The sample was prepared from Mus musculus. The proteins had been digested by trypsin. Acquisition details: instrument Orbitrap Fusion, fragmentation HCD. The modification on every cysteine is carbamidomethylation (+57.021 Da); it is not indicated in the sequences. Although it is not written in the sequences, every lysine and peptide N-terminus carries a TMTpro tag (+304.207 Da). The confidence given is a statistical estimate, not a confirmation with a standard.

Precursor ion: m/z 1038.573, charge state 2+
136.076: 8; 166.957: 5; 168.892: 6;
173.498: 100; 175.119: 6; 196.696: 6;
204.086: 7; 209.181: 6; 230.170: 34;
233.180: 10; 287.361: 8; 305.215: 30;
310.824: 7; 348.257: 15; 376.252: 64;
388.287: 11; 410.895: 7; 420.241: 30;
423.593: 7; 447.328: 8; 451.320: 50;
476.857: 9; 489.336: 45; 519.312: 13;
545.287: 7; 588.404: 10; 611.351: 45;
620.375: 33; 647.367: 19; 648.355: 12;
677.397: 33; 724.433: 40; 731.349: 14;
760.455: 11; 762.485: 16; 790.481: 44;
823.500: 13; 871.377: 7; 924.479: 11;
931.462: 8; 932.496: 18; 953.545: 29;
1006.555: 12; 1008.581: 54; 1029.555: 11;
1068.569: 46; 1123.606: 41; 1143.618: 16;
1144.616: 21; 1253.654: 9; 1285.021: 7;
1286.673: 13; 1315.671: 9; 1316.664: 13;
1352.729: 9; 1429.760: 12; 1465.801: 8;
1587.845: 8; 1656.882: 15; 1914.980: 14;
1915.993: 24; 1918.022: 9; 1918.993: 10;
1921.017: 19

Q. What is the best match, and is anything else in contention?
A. ALMGLYN(deam)GQVLCK - very strong, 99%

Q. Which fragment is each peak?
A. 451.320 y1; 611.351 y2; 724.433 y3; 823.500 y4; 1008.581 y6; 1123.606 y7; 1286.673 y8; 376.252 b1; 489.336 b2; 620.375 b3; 677.397 b4; 790.481 b5; 953.545 b6; 1068.569 b7; 1253.654 b9; 1352.729 b10; 1465.801 b11; 348.257 a1; 762.485 a5; 136.076 Imm-Y; 305.215 intact tag